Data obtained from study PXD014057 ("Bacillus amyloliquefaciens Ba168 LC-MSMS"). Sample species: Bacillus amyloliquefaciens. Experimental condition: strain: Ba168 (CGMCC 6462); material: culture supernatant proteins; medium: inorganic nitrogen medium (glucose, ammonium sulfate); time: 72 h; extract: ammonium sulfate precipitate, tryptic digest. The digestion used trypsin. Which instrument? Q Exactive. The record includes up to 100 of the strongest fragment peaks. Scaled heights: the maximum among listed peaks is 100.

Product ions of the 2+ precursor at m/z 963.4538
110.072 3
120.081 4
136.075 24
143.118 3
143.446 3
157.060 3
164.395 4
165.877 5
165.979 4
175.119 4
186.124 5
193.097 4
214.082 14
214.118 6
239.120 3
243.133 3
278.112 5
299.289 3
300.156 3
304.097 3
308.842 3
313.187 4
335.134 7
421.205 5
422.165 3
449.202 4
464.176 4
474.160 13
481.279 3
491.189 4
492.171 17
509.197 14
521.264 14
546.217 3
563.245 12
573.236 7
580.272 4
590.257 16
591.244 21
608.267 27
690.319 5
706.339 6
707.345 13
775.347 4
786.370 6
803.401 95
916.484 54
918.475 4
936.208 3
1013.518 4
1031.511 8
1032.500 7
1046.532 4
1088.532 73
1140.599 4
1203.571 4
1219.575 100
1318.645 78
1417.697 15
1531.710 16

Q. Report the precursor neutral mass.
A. By the relation M = (m/z − 1.00728) × 2, M is 1924.893 Da.

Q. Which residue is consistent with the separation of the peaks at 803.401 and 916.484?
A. Gap 113.083: leucine or isoleucine (L/I), residue mass 113.084.

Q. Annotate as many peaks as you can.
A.
* 175.119 = y1 +R
* 521.264 = y5
* 706.339 = y7 +GQ
* 803.401 = y8 +P
* 916.484 = y9 +L
* 1031.511 = y10 +D
* 1088.532 = y11 +G
* 1219.575 = y12 +M
* 1318.645 = y13 +V
* 1417.697 = y14 +V
* 509.197 = b5
* 608.267 = b6 +V
* 707.345 = b7 +V
* 786.370 = y8-NH3
* 157.060 = b2-H2O
* 214.082 = b3-H2O
* 491.189 = b5-H2O
* 492.171 = b5-NH3
* 590.257 = b6-H2O
* 591.244 = b6-NH3
* 690.319 = b7-NH3
* 580.272 = a6
* 186.124 = internal-NV-CO
* 214.118 = internal-NV
* 278.112 = internal-YN
* 304.097 = internal-MGD
* 313.187 = internal-NVV
* 335.134 = internal-GYN
* 422.165 = internal-SGYN
* 136.075 = Imm-Y

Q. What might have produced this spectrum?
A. SSGYNVVMGDLPGQGTSTR
Est. probability: 0.99

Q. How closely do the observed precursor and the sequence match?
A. A theoretical m/z of 963.4547 puts the error at -1.0 ppm.